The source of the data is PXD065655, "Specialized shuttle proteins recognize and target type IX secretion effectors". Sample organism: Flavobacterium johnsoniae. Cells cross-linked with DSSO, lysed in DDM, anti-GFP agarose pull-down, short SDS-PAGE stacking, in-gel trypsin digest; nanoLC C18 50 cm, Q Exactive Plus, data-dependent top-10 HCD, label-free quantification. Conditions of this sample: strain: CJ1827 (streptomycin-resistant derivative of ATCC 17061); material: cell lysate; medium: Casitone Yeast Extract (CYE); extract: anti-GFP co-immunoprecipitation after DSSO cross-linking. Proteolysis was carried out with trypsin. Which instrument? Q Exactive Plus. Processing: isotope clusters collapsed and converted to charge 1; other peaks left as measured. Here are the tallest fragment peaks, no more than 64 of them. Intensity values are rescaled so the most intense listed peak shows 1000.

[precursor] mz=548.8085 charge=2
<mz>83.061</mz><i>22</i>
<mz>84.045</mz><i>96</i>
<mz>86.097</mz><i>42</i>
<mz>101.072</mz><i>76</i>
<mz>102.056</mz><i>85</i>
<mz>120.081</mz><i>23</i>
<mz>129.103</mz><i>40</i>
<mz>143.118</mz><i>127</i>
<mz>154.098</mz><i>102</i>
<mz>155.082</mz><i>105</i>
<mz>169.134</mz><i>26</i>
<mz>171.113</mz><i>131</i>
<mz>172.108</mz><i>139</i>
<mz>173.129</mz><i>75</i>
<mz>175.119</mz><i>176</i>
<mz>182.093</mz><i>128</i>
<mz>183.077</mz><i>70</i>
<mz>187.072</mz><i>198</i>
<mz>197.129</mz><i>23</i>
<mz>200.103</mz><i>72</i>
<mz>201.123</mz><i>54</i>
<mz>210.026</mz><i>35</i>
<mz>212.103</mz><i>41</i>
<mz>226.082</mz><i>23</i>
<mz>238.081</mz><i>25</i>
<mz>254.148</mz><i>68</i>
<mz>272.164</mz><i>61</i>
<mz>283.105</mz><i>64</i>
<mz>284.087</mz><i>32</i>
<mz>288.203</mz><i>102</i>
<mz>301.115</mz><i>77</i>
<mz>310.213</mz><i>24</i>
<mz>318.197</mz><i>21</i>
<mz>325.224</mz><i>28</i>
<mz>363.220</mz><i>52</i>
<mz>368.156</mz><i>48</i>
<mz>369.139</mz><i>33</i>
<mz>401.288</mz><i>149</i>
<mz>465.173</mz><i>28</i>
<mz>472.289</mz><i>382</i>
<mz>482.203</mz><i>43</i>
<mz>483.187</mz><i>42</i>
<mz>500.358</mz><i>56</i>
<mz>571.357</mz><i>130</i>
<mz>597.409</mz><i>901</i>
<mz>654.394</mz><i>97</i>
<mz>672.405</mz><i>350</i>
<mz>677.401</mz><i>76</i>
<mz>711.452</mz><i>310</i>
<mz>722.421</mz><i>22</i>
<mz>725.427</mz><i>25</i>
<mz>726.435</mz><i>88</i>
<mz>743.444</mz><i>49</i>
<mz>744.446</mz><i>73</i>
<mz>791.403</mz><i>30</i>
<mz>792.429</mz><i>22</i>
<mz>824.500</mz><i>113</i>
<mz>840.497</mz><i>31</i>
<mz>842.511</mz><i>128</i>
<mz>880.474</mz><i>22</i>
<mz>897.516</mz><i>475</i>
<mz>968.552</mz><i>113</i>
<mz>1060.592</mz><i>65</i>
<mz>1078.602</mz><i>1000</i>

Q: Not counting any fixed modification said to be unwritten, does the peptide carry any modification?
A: None.

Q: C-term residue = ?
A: R = arginine.

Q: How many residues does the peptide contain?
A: 10 amino acid residues.

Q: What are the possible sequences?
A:
  QAGENPVLIR, 99%

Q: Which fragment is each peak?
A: immonium E-H2O 84.045, immonium L/I 86.097, a1 101.072, immonium E 102.056, internal-PV-CO 169.134, a2 172.108, y1 175.119, b2-H2O 182.093, b2-NH3 183.077, internal-GE 187.072, internal-PV 197.129, b2 200.103, internal-NP 212.103, internal-GEN-H2O 283.105, y2 288.203, internal-GEN 301.115, internal-PVL 310.213, b4-H2O 368.156, b4-NH3 369.139, y3 401.288, b5-H2O 482.203, b5-NH3 483.187, y4 500.358, y5 597.409, y6 711.452, b8-H2O 791.403, y7 840.497, y8 897.516, y9 968.552

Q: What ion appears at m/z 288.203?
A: The ion y2 accounts for m/z 288.203: the last 2 residues (IR), charge 1+.

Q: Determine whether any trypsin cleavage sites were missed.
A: No missed cleavages.

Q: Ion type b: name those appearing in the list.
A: b2.